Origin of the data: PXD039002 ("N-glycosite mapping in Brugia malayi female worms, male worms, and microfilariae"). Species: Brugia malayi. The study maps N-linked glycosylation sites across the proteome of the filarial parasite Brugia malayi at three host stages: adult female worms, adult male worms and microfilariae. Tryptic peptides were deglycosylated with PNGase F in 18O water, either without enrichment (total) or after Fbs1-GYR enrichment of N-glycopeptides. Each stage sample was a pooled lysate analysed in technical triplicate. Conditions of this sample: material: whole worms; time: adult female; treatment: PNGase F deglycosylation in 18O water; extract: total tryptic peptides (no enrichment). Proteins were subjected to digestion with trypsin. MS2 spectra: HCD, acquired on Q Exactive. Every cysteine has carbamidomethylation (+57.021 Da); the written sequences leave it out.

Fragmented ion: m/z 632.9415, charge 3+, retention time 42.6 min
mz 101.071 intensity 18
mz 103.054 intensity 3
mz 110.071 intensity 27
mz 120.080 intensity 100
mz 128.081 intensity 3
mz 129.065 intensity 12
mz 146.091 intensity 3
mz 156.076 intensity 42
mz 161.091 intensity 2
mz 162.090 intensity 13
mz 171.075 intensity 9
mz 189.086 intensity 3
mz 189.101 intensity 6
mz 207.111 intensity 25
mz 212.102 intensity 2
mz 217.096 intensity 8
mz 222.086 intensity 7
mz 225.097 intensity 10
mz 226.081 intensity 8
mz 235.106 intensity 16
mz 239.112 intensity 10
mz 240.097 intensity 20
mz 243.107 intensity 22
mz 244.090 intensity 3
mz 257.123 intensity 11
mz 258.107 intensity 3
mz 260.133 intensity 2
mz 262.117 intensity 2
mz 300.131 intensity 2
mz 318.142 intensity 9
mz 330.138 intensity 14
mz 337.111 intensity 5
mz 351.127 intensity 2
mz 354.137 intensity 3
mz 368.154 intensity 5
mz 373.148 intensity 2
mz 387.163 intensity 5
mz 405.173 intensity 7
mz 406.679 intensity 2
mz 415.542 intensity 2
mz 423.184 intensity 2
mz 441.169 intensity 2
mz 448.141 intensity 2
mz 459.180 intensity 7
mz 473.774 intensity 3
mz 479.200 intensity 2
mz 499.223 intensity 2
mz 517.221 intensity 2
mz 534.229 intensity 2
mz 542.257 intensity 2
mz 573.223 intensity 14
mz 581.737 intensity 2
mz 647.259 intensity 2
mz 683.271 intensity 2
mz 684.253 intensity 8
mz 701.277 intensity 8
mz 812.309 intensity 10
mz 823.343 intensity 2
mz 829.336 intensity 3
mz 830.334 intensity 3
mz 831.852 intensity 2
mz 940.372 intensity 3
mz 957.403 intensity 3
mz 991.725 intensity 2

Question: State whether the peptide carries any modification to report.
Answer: No reportable modification.

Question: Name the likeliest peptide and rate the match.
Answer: {"FSTSFNQQQQQNESSH": "near certain"}

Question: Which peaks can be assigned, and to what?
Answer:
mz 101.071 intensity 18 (imm(Q))
mz 103.054 intensity 3 (unassigned)
mz 110.071 intensity 27 (imm(H))
mz 120.080 intensity 100 (imm(F))
mz 128.081 intensity 3 (unassigned)
mz 129.065 intensity 12 (unassigned)
mz 146.091 intensity 3 (unassigned)
mz 156.076 intensity 42 (y1)
mz 161.091 intensity 2 (int(ST-CO))
mz 162.090 intensity 13 (unassigned)
mz 171.075 intensity 9 (int(ST-H2O))
mz 189.086 intensity 3 (int(ST))
mz 189.101 intensity 6 (unassigned)
mz 207.111 intensity 25 (a2)
mz 212.102 intensity 2 (unassigned)
mz 217.096 intensity 8 (b2-H2O)
mz 222.086 intensity 7 (unassigned)
mz 225.097 intensity 10 (y2-H2O)
mz 226.081 intensity 8 (int(NE-H2O))
mz 235.106 intensity 16 (b2)
mz 239.112 intensity 10 (unassigned)
mz 240.097 intensity 20 (unassigned)
mz 243.107 intensity 22 (y2)
mz 244.090 intensity 3 (int(NE))
mz 257.123 intensity 11 (int(QQ))
mz 258.107 intensity 3 (unassigned)
mz 260.133 intensity 2 (unassigned)
mz 262.117 intensity 2 (int(FN))
mz 300.131 intensity 2 (unassigned)
mz 318.142 intensity 9 (b3-H2O)
mz 330.138 intensity 14 (y3)
mz 337.111 intensity 5 (unassigned)
mz 351.127 intensity 2 (unassigned)
mz 354.137 intensity 3 (unassigned)
mz 368.154 intensity 5 (unassigned)
mz 373.148 intensity 2 (unassigned)
mz 387.163 intensity 5 (unassigned)
mz 405.173 intensity 7 (b4-H2O)
mz 406.679 intensity 2 (unassigned)
mz 415.542 intensity 2 (unassigned)
mz 423.184 intensity 2 (b4)
mz 441.169 intensity 2 (y4-H2O)
mz 448.141 intensity 2 (unassigned)
mz 459.180 intensity 7 (y4)
mz 473.774 intensity 3 (unassigned)
mz 479.200 intensity 2 (y8++)
mz 499.223 intensity 2 (int(NQQQ))
mz 517.221 intensity 2 (unassigned)
mz 534.229 intensity 2 (y9-H2O++)
mz 542.257 intensity 2 (unassigned)
mz 573.223 intensity 14 (y5)
mz 581.737 intensity 2 (unassigned)
mz 647.259 intensity 2 (unassigned)
mz 683.271 intensity 2 (y6-H2O)
mz 684.253 intensity 8 (y6-NH3)
mz 701.277 intensity 8 (y6)
mz 812.309 intensity 10 (y7-NH3)
mz 823.343 intensity 2 (y14-NH3++)
mz 829.336 intensity 3 (y7)
mz 830.334 intensity 3 (y7 13C)
mz 831.852 intensity 2 (y14++)
mz 940.372 intensity 3 (y8-NH3)
mz 957.403 intensity 3 (y8)
mz 991.725 intensity 2 (unassigned)

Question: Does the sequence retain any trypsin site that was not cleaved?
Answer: Zero.

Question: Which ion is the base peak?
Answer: m/z 120.080 corresponds to imm(F), i.e. the immonium ion of phenylalanine.

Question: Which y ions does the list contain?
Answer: y1, y2, y3, y4, y5, y6, y7, y8 and y14.

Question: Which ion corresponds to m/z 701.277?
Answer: Peak at m/z 701.277, assigned y6: the last 6 residues (QNESSH), charge 1+.